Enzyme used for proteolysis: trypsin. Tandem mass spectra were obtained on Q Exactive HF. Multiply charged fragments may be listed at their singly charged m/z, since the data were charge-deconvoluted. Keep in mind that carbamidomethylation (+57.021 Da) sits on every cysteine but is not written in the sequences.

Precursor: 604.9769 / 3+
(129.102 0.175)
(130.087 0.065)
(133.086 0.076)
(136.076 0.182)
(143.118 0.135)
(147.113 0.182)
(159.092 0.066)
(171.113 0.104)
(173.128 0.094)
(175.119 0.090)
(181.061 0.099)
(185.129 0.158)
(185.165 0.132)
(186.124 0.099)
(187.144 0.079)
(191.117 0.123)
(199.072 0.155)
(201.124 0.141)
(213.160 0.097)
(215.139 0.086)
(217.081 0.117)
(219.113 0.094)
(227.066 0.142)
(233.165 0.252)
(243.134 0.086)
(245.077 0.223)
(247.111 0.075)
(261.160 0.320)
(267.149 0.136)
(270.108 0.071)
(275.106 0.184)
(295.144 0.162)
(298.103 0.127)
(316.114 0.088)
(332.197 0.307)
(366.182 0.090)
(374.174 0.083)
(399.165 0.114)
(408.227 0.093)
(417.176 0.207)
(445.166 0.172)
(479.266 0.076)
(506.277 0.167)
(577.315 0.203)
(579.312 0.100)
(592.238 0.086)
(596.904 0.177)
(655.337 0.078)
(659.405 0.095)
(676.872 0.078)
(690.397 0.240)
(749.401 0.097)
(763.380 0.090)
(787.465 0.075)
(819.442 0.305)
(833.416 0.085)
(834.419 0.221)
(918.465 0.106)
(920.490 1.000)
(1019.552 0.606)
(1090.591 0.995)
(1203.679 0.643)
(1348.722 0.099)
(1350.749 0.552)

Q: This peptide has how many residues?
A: It contains 16 residues.

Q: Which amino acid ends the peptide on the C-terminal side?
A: K, lysine.

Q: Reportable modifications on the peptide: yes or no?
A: No, nothing to report.

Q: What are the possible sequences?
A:
1) EDAFFLAVTELACAKK: 0.99

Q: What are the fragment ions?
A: y1-H2O at 129.10, y1-NH3 at 130.09, int(AV-CO) at 143.12, y1 at 147.11, int(AV) at 171.11, int(VT-CO) at 173.13, int(LA) at 185.13, int(AF-CO) at 191.12, int(VT) at 201.12, int(EL-CO) at 215.14, a2 at 217.08, int(AF) at 219.11, b2-H2O at 227.07, int(FL-CO) at 233.17, int(EL) at 243.13, b2 at 245.08, int(FL) at 261.16, int(FF-CO) at 267.15, int(FF) at 295.14, b3-H2O at 298.10, b3 at 316.11, int(FLA) at 332.20, int(AFF) at 366.18, int(FFL) at 408.23, int(AFFL) at 479.27, y4 at 506.28, y5 at 577.32, b5-H2O at 592.24, y6 at 690.40, y7 at 819.44, y8 at 920.49, y9 at 1019.55, y10 at 1090.59, y11 at 1203.68, y12 at 1350.75